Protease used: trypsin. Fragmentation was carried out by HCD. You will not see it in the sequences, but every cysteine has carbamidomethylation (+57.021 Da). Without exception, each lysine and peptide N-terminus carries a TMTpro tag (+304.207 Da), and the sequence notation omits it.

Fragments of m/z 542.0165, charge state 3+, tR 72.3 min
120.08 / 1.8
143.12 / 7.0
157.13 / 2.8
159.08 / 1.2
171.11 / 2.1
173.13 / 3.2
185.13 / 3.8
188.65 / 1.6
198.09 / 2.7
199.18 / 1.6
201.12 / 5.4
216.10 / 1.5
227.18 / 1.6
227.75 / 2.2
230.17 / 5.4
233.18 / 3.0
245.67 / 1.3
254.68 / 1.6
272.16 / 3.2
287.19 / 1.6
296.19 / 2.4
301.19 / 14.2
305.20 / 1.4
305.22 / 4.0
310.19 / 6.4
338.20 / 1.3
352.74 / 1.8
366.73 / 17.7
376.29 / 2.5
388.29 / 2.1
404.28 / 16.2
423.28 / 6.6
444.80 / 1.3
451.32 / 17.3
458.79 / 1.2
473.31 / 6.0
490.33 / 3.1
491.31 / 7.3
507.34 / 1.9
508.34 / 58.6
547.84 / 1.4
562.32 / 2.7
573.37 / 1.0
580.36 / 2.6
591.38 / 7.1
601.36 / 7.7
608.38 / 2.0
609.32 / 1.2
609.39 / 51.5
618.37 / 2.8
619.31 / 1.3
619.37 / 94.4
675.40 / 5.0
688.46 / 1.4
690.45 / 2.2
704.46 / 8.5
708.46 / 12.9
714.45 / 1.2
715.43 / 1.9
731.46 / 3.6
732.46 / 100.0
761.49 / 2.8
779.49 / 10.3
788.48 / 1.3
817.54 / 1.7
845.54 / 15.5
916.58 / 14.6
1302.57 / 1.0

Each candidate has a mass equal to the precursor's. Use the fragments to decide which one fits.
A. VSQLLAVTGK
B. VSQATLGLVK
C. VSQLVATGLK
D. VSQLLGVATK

VSQLLAVTGK, listed as A. Matching b and y ions: 13 for A, 4 for B, 5 for C and 7 for D.

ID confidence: 99%
Labelled peaks: {"y1 +K": 451.32, "y2 +G": 508.34, "y2^2": 254.68, "y3 +T": 609.39, "y3^2": 305.20, "y4 +V": 708.46, "y5 +A": 779.49, "b1 +V": 404.28, "b2 +S": 491.31, "b3 +Q": 619.37, "b4 +L": 732.46, "b5 +L": 845.54, "b6 +A": 916.58, "y2-H2O": 490.33, "y3-H2O^2": 296.19, "y4-H2O": 690.45, "y5-H2O": 761.49, "b2-H2O": 473.31, "b3-H2O": 601.36, "b4-H2O": 714.45, "b4-NH3": 715.43, "a1": 376.29, "a3": 591.38, "a4": 704.46, "a5": 817.54, "int(AV-CO)": 143.12, "int(LA-CO)": 157.13, "int(TG)": 159.08, "int(AV)": 171.11, "int(VT-CO)": 173.13, "int(LA)": 185.13, "int(SQ-H2O)": 198.09, "int(LL-CO)": 199.18, "int(VT)": 201.12, "int(SQ)": 216.10, "int(LL)": 227.18, "int(AVT)": 272.16, "tag ion": 305.22}